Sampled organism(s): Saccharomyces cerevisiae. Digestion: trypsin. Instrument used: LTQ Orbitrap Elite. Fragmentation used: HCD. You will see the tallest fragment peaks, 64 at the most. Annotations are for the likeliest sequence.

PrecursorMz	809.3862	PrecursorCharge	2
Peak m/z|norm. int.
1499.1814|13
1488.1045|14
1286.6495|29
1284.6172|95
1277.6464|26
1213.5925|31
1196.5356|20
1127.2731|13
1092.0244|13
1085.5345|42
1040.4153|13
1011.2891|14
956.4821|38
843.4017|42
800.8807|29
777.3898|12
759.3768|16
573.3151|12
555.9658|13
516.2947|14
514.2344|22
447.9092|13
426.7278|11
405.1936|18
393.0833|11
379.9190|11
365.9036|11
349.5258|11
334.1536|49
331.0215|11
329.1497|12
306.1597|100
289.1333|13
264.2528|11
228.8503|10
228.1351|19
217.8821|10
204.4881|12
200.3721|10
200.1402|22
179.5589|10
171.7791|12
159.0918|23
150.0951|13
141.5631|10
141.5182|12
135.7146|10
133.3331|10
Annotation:
- 159.0918: immonium W
- 306.1597: a2
- 329.1497: AQE internal
- 334.1536: b2
- 405.1936: b3
- 514.2344: y4
- 777.3898: precursor-64^2
- 800.8807: precursor-17^2
- 843.4017: y6
- 956.4821: y7
- 1085.5345: y8
- 1196.5356: y9-17
- 1213.5925: y9
- 1284.6172: y10
Leading candidate: WFAQELTK(succ)M(ox)GYK (prob. 0.90) / WFAQELTKM(ox)GYK(succ) (prob. 0.05)
Modifications: succinylation on K8 and oxidation on M9
Formula: C75H108N16O22S
Monoisotopic mass: 1616.7545 Da
Precursor mass error: +2.1 ppm
Cleavages seen: 6 of 11
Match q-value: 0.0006
Protein: Serine hydroxymethyltransferase, mitochondrial (SHM1, P37292)
Residues: 344-355
Taxon: Saccharomyces cerevisiae
Neutral mass: 1616.758 Da
Residues the ladder does not order: W1-F2, T7-K8, M9-K12